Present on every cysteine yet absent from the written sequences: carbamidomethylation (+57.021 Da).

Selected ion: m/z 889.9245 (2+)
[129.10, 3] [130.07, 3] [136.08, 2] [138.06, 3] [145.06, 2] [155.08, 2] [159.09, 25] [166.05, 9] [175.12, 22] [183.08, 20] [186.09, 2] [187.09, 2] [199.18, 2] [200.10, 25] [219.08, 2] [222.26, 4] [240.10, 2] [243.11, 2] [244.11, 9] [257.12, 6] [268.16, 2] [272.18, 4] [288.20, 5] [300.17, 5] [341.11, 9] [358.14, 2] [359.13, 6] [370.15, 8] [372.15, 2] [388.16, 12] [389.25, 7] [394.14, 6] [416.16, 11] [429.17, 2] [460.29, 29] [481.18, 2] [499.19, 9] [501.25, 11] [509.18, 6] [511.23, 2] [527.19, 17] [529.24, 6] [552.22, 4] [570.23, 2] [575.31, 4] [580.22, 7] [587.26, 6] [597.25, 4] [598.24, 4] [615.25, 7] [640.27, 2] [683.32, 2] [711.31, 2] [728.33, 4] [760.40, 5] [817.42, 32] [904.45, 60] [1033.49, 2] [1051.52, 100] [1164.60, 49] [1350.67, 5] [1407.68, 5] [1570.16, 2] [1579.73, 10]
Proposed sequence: AQGDGWIFSGGQDATIR (0.99)
Mods: none
Precursor error: -2.2 ppm
Matched intensity: 77%
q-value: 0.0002
Observed mass: 1777.834 Da
Annotated peaks: y1 = 175.12, y2 = 288.20, y3 = 389.25, y4 = 460.29, y5 = 575.31, y7 = 760.40, y8 = 817.42, y9 = 904.45, y10 = 1051.52, y11 = 1164.60, y12 = 1350.67, y13 = 1407.68, y15 = 1579.73, b2 = 200.10, b3 = 257.12, b4 = 372.15, b5 = 429.17, b6 = 615.25, b7 = 728.33, y10-H2O = 1033.49, b2-NH3 = 183.08, b3-NH3 = 240.10, b6-H2O = 597.25, b7-NH3 = 711.31, a6 = 587.26, int SG = 145.06, int QG = 186.09, int GGQ = 243.11, int GW = 244.11, int WI-CO = 272.18, int WI = 300.17, int QGDG = 358.14, int DGW = 359.13, int GDGW = 416.16, imm W = 159.09

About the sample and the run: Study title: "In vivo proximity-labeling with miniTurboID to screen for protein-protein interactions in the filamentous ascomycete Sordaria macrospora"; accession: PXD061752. Source species: Sordaria macrospora. The sample: material: mycelium, biotin affinity-enriched proteins; medium: Biomalt maize medium. Digestion was done with trypsin. Measurements were performed with Q Exactive HF as the instrument. Processing: isotope clusters collapsed and converted to charge 1; other peaks left as measured.